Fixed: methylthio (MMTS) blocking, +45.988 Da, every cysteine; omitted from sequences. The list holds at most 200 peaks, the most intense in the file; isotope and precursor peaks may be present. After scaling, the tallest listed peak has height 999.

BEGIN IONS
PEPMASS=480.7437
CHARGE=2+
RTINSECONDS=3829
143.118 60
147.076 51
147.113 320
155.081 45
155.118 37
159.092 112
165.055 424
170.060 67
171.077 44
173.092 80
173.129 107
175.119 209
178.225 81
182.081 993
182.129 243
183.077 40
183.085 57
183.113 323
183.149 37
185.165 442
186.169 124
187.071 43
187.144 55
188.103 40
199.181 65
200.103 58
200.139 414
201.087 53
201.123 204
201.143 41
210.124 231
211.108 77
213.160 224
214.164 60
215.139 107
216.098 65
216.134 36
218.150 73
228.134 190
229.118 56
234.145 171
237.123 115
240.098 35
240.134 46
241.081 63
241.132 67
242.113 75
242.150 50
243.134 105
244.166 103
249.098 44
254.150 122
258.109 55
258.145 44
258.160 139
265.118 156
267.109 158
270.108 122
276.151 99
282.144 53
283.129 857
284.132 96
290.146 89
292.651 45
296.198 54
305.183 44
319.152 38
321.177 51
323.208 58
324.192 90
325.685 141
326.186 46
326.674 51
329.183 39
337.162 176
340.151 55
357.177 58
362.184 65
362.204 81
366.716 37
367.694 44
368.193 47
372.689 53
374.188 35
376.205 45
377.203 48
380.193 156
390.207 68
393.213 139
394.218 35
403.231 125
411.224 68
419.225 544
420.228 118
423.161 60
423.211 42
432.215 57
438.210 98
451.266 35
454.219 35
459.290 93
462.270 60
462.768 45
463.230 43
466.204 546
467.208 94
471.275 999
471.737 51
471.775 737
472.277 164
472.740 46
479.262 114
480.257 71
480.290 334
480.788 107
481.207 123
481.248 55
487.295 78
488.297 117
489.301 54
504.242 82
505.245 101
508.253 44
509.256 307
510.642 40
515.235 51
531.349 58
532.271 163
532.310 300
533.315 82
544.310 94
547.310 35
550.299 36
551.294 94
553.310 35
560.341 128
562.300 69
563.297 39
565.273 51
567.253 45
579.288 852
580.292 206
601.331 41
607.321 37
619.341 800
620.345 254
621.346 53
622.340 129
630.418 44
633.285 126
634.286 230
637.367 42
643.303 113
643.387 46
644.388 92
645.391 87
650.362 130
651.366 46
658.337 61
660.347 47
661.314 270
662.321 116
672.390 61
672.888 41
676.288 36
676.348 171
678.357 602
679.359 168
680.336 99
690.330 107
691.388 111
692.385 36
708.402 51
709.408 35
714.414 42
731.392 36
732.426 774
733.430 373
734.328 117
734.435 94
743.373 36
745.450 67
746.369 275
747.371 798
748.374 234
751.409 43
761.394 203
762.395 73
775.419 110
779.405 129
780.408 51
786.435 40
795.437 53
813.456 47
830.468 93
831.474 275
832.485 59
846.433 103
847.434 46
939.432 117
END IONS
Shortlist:
1. AQHELVTY (prob. 0.99)
Modified residues: none | Calculated mass: 959.4712 Da | Precursor mass error: +1.7 ppm | Explained intensity: 23% | Protein match: MORC family CW-type zinc finger protein 4 (Morc4, Q8BMD7) | Protein's organism: Mus musculus | Precursor neutral mass: 959.473 Da | Peptide ends: one end was not made by the enzyme | Residues the ladder does not order: A1-Q2
Ion assignments: 182.081: y1, 183.077: b2-NH3, 183.085: y1 13C, 200.103: b2, 265.118: y2-H2O, 283.129: y2, 284.132: y2 13C, 290.146: b5^2, 319.152: b3-H2O, 337.162: b3, 362.184: int. HEL-H2O, 380.193: int. HEL, 390.207: b7^2, 438.210: a4, 466.204: b4, 467.208: b4 13C, 471.737: precursor-H2O^2, 479.262: int. HELV, 508.253: int. QHEL, 551.294: a5, 579.288: b5, 580.292: b5 13C, 650.362: a6, 651.366: a6 13C, 660.347: b6-H2O, 678.357: b6, 679.359: b6 13C, 743.373: y6-H2O, 751.409: a7, 779.405: b7, 780.408: b7 13C

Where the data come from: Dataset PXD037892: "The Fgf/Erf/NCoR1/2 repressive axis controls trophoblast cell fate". Organism(s): Mus musculus. The digestion used trypsin. Precursor fragmentation: HCD.